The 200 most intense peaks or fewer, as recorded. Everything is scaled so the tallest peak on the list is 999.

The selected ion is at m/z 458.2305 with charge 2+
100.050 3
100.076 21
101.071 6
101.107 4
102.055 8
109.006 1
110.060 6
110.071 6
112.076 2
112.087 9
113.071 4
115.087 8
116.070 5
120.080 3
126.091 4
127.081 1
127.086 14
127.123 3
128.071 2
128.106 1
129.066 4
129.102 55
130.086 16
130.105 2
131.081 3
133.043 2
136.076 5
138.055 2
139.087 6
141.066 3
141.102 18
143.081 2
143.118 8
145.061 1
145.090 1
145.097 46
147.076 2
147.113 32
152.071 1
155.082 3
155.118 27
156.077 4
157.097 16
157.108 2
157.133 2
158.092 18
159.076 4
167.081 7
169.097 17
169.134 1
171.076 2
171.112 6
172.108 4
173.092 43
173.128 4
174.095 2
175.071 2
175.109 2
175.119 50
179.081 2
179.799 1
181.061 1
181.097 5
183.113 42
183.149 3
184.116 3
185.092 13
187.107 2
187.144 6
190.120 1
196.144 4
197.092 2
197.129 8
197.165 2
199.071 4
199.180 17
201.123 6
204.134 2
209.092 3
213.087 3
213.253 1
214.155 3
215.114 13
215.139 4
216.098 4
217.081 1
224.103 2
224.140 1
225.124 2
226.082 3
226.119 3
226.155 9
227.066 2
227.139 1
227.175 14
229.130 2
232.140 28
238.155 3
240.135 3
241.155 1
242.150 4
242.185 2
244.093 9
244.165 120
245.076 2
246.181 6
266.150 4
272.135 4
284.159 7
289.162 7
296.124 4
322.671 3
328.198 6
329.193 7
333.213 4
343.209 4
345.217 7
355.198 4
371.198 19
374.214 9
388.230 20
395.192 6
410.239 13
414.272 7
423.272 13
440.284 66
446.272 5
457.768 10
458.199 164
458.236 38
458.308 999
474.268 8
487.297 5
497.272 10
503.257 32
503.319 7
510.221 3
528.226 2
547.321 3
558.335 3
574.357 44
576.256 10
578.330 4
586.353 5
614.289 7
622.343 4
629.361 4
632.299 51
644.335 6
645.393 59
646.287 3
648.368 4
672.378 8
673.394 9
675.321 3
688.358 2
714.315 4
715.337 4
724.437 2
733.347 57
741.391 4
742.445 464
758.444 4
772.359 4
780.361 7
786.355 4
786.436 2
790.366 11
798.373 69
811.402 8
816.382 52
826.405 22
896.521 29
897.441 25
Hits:
1. [+26.0157]-VGTEDVNR (0.55)
Observed mass: 914.446 Da
Identified fragments: 102.055 imm. E, 112.087 imm. R-NH3, 126.091 b1, 155.118 a2, 157.108 y1-H2O, 158.092 y1-NH3, 175.119 y1, 183.113 b2, 184.116 b2 iso1, 266.150 b3-H2O, 272.135 y2-NH3, 284.159 b3, 289.162 y2, 388.230 y3, 395.192 b4-H2O, 503.257 y4, 510.221 b5-H2O, 528.226 b5, 614.289 y5-H2O, 632.299 y5, 715.337 y6-H2O, 733.347 y6, 772.359 y7-H2O, 790.366 y7

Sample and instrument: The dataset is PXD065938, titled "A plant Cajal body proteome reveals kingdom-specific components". Sample organism: Nicotiana benthamiana. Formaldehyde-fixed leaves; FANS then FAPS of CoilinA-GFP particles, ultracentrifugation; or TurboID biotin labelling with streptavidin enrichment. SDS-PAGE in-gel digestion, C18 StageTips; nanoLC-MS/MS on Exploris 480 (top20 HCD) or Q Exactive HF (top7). Recorded for this sample: material: leaf nuclear fractions and isolated Cajal bodies; extract: fluorescence-activated sorted nuclei and particles, crosslink reversed; method: label-free, Orbitrap Exploris 480, top20 HCD; pooled peak list. Digested with trypsin. Note that fragments of known charge are reported as if singly charged.